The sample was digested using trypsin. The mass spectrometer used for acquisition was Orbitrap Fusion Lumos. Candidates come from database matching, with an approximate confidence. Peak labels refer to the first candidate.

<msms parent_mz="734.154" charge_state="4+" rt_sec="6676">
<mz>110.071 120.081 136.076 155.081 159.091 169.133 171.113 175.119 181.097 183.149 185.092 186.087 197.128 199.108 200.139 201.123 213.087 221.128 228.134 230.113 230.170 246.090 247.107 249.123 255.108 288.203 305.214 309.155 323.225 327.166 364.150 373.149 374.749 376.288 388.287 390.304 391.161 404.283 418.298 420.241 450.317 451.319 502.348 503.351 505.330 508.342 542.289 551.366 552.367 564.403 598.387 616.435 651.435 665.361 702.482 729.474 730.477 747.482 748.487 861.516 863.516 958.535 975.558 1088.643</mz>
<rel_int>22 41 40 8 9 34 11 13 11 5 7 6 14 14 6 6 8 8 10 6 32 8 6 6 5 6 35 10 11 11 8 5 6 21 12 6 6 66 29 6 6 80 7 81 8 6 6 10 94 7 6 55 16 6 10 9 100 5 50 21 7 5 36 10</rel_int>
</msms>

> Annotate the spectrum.
120.08 Imm-F | 136.08 Imm-Y | 169.13 int(PV-28) | 171.11 int(TP-28) | 181.10 int(TP-18) | 185.09 int(DP-28) | 186.09 int(QG) | 197.13 int(PV) | 199.11 int(TP) | 200.14 int(LN-28) | 201.12 int(VT) | 213.09 int(DP) | 221.13 int(TF-28) | 228.13 int(LN) | 230.11 int(TQ) | 246.09 int(NM) | 249.12 int(TF) | 305.21 intact tag | 309.16 int(PTQ-18) | 327.17 int(PTQ) | 364.15 int(TFD) | 374.75 y4^2 | 376.29 a1 | 404.28 b1 | 451.32 y1 | 503.35 b2 | 552.37 y2 | 616.44 b3 | 651.44 y3 | 702.48 a4 | 730.48 b4 | 748.49 y4 | 861.52 b5 | 863.52 y5 | 958.54 b6-17 | 975.56 b6 | 1088.64 b7

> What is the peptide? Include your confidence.
* (+304.21)-VVLNMNLTPTQGSYTFDPVTK(+304.21): 0.99

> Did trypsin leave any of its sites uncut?
Missed sites: 0.

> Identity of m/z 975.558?
The peak at m/z 975.558 is the ion b6, which here means the first 6 residues (VVLNMN), charge 1+.

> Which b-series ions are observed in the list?
b1, b2, b3, b4, b5, b6 and b7.

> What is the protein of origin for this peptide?
AP-3 complex subunit mu-1 (Ap3m1, Q9JKC8), residues 317 to 337.